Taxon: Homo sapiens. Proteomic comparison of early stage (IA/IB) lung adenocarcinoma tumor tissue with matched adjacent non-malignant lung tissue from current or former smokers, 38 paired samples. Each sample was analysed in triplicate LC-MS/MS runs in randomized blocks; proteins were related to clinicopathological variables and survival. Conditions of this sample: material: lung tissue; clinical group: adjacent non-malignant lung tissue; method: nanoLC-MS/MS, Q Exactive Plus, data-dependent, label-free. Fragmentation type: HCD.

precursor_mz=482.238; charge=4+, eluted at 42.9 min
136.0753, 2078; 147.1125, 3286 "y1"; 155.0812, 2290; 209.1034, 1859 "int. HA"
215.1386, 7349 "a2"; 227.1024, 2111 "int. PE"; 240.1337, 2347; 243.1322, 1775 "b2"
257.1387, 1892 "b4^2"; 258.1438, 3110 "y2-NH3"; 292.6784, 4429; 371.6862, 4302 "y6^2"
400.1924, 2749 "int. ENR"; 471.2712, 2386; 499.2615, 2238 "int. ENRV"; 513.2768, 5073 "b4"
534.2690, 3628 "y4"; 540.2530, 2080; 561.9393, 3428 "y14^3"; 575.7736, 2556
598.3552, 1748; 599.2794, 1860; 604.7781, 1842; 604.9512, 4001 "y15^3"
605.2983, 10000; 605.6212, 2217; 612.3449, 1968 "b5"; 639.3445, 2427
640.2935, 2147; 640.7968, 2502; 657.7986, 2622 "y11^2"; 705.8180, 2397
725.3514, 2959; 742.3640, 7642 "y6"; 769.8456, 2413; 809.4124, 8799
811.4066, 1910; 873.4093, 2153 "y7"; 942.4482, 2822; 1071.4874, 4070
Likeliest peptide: LENRVPENTMHAMQQK
P(correct): 0.99
Mods: none | Formula: C79H132N26O26S2 | Bond coverage: 8 of 15 | From protein: Alpha-actinin-1 (ACTN1, P12814) | Position in protein: 297-312